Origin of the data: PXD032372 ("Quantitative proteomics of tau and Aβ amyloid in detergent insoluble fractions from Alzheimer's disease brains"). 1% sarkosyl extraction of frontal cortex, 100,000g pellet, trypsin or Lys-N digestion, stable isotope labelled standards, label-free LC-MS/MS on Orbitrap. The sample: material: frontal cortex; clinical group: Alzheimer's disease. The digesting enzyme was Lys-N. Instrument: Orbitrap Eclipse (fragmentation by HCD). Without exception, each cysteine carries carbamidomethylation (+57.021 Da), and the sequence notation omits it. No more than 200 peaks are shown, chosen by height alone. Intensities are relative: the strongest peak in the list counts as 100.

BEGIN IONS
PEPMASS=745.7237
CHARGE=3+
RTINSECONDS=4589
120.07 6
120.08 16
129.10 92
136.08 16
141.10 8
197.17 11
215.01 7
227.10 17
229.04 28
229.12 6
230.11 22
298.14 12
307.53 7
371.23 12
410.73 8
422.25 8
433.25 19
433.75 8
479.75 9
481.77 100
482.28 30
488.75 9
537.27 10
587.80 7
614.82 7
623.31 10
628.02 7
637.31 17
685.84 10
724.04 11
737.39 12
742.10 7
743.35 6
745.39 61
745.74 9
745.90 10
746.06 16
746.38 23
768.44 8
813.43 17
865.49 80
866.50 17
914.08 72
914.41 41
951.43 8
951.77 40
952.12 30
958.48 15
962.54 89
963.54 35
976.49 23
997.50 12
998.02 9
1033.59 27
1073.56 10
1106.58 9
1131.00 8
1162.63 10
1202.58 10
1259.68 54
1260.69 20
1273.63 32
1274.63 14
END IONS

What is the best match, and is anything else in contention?
  KIECGPKYPEAPPFVRFVT [99%]

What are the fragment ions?
120.07,y1
120.08,imm F
136.08,imm Y
227.10,internal PE
298.14,internal PEA
371.23,b3
433.25,y7++
433.75,y7++ 13C
479.75,b8-H2O++
481.77,y8++
482.28,y8++ 13C
488.75,b8++
537.27,b9++
637.31,b11++
685.84,b12++
768.44,y6
813.43,b7
865.49,y7
958.48,b8-H2O
962.54,y8
963.54,y8 13C
976.49,b8
997.50,y17++
1033.59,y9
1073.56,b9
1162.63,y10
1202.58,b10
1259.68,y11
1260.69,y11 13C
1273.63,b11
1274.63,b11 13C

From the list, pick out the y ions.
y1, y6, y7, y8, y9, y10, y11 and y17.

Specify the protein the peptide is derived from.
Ubiquitin-conjugating enzyme E2 variant 1 (UBE2V1, Q13404), residues 68 to 86.

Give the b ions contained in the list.
b3, b7, b8, b9, b10, b11 and b12.